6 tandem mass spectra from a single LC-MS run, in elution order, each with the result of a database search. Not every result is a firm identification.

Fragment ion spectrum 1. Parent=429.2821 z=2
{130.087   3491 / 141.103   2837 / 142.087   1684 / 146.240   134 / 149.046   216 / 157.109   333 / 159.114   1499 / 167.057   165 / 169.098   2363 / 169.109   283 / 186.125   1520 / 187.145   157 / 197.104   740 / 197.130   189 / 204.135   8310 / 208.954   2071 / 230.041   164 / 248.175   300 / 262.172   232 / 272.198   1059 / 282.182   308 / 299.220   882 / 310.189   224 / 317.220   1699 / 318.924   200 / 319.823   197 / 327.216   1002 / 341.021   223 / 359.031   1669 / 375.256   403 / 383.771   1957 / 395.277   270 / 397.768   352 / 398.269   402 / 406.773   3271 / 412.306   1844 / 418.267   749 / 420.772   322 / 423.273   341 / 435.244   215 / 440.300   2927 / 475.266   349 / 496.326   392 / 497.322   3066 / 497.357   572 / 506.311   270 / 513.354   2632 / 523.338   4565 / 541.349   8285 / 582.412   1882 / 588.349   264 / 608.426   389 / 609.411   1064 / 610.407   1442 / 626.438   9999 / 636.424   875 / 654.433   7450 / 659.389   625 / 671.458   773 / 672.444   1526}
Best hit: no reliable match

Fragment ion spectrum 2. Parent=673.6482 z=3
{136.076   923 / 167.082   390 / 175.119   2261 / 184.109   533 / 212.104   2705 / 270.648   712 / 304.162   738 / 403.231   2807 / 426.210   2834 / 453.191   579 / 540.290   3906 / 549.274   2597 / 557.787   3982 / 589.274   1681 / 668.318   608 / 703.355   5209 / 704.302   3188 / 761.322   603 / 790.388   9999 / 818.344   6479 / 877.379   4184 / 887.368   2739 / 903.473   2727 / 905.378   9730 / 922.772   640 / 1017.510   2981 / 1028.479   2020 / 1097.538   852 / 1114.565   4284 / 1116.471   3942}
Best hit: [Carbamidomethyl]-RPDYDGGSPNLSYHVER [70%] or none of these [30%]
Peaks accounted for: y(6) 790.388, b(8) 905.378, b(7) 818.344, y(5) 703.355, y(9) 1114.565, a(8) 877.379, y(9)++ 557.787, b(10) 1116.471, y(4) 540.290, b(5) 704.302, y(8) 1017.510, b(3) 426.210, y(3) 403.231, b(8)-H2O 887.368, y(7) 903.473, internal-PN 212.104, y(9)-NH3++ 549.274, y(1) 175.119, b(4) 589.274, Y immonium 136.076, y(9)-NH3 1097.538, y(2) 304.162, y(4)++ 270.648, b(6) 761.322, b(8)++ 453.191, internal-PN-CO 184.109

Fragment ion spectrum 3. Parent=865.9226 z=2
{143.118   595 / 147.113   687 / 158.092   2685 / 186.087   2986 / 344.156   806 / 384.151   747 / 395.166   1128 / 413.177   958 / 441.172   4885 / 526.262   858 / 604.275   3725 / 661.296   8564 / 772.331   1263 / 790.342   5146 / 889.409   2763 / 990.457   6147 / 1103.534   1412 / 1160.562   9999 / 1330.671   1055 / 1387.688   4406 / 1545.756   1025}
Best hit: no peptide assigned

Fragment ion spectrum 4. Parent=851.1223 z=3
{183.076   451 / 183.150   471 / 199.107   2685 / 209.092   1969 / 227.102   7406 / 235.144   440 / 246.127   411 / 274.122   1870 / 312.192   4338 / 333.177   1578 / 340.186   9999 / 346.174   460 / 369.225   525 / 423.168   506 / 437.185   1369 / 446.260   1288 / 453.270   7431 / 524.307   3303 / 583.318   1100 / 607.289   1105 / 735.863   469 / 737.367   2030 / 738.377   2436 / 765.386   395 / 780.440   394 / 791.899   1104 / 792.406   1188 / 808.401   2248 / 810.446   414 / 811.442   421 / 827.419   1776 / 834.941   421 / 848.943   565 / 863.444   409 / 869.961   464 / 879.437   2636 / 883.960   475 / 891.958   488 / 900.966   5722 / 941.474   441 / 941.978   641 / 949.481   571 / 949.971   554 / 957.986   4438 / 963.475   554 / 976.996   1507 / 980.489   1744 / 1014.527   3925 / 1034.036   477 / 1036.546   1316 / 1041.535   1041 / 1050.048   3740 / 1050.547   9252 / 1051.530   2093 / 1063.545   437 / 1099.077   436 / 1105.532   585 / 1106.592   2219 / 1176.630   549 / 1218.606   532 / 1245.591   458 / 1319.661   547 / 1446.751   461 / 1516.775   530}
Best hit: [Formyl]-TPILAINPIDRPGEPENLHIADK [80%] or T[Formyl]PILAINPIDRPGEPENLHIADK [5%]
Same sequence; the site is what is uncertain.
Peaks accounted for for the first candidate: b(3) 340.186, y(19)++ M+1 1050.547, b(4) 453.270, b(2) 227.102, y(16)++ 900.966, y(17)++ 957.986, a(3) 312.192, y(18)++ 1014.527, y(19)++ 1050.048, b(5) 524.307, a(2) 199.107, y(13)++ 738.377, y(20)++ 1106.592, b(2)-H2O 209.092, y(3) 333.177, y(9) 1036.546, y(4) 446.260, y(5) 583.318, y(19)-NH3++ 1041.535, y(17)-NH3++ 949.481, y(12) 1319.661, y(16)-H2O++ 891.958, y(7) M+1 811.442, y(7) 810.446

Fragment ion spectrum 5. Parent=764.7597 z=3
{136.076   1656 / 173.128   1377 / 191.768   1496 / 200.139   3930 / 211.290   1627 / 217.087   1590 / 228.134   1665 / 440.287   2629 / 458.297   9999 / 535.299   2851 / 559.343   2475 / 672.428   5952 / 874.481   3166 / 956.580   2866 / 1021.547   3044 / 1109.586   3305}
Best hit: [Carbamidomethyl]-GIAVHPELFSIDNGLLTPTLK [35%] or none of these [65%]
Peaks accounted for: y(4) 458.297, y(6) 672.428, a(2) 200.139, b(8) 874.481, b(9) 1021.547, y(9) 956.580, b(5) 535.299, y(4)-H2O 440.287, y(5) 559.343, b(2) 228.134

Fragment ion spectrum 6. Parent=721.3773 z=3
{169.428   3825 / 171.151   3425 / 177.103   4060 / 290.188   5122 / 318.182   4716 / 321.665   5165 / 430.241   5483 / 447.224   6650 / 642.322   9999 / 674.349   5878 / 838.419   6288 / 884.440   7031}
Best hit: [Carbamidomethyl]-FLEVQYLTGGLIEPDTPGR [40%] or none of these [60%]
Peaks accounted for: y(6) 642.322, y(8) 884.440, b(3) 447.224, b(5) 674.349, y(4) 430.241, y(6)++ 321.665, a(2) 290.188, b(2) 318.182, a(1) 177.103

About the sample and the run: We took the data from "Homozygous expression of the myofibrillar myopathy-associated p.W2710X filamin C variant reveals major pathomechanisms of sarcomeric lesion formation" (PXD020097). The sample analysed here came from Mus musculus. Laser microdissection of type I and II soleus fiber sarcoplasm; formic acid lysis, reduction/alkylation, tryptic digestion; ~200 ng peptides on UltiMate 3000 nano LC coupled to Q Exactive, label-free DDA; Mascot search, spectral counting. Sample details: material: soleus muscle fiber sarcoplasm, laser-microdissected; extract: tryptic digest. The digest was prepared with trypsin. Source instrument: Q Exactive.